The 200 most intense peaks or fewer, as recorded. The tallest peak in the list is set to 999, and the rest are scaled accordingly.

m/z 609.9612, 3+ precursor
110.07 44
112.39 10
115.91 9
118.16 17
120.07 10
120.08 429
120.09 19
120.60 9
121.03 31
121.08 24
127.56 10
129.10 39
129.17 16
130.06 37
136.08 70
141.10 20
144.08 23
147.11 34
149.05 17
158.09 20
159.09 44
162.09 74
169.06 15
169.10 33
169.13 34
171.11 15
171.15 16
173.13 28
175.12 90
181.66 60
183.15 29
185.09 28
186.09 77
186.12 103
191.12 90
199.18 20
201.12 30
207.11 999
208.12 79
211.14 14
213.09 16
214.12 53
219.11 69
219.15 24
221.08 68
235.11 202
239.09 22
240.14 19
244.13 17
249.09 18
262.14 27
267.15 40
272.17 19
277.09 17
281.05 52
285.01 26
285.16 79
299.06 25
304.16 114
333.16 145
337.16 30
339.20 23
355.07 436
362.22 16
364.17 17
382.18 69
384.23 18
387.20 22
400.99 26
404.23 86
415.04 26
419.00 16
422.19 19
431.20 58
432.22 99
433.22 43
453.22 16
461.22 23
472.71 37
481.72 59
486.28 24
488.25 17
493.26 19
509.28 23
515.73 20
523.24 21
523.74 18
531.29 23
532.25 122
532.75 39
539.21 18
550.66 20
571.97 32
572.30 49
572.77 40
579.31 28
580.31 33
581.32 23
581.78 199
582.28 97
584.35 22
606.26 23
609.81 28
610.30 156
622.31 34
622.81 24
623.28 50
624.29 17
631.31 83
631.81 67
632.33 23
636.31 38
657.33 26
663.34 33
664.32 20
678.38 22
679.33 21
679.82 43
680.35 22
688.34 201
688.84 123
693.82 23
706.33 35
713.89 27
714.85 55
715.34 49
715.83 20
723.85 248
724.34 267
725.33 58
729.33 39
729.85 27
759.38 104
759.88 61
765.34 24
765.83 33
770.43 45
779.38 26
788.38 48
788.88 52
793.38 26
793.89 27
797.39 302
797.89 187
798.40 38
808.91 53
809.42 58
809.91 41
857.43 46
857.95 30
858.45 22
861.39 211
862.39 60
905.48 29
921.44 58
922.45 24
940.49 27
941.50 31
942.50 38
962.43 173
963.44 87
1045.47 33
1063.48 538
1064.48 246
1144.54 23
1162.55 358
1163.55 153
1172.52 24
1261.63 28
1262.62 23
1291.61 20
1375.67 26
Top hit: SFFANVVTTHTW(+3.99)EER, probability 0.90
Molecular formula: C82H118N22O26; Theoretical neutral mass: 1826.8588 Da; Precursor mass error: +1.6 ppm; Observed mass: 1826.862 Da
Ions assigned: immonium H 110.07, immonium F 120.08, y1-NH3 158.09, immonium W 159.09, int VT-CO 173.13, y1 175.12, int AN 186.09, int NV-CO 186.12, int FA-CO 191.12, int VT 201.12, a2 207.11, a2 13C 208.12, int NV 214.12, int FA 219.11, b2 235.11, int ANV 285.16, y2 304.16, int FAN 333.16, b3-H2O 364.17, b3 382.18, y6-H2O++ 422.19, y6++ 431.20, int FANV 432.22, b4 453.22, y7-H2O++ 472.71, y7++ 481.72, y8-H2O++ 523.24, y8-H2O++ 13C 523.74, y8++ 532.25, y8++ 13C 532.75, y9-H2O++ 572.77, y9++ 581.78, y9++ 13C 582.28, y4-NH3 606.26, y10-H2O++ 622.31, y10-H2O++ 13C 622.81, y4 623.28, y4 13C 624.29, y10++ 631.31, y10++ 13C 631.81, y11-H2O++ 679.33, y11-NH3++ 679.82, y11++ 688.34, y11++ 13C 688.84, y12-H2O++ 714.85, y12-H2O++ 13C 715.34, y12++ 723.85, y13-H2O++ 788.38, y13-NH3++ 788.88, y13++ 797.39, y13++ 13C 797.89, y13++ 13C2 798.40, y6 861.39, y6 13C 862.39, y7 962.43, y7 13C 963.44, y8-H2O 1045.47, y8 1063.48, y8 13C 1064.48, y9-H2O 1144.54, y9 1162.55, y9 13C 1163.55, y10 1261.63, y11 1375.67

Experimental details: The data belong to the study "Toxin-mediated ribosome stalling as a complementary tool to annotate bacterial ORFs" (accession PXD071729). The sample material stems from Mycobacterium tuberculosis H37Rv. Enzyme: trypsin. For these measurements the instrument was Orbitrap Eclipse.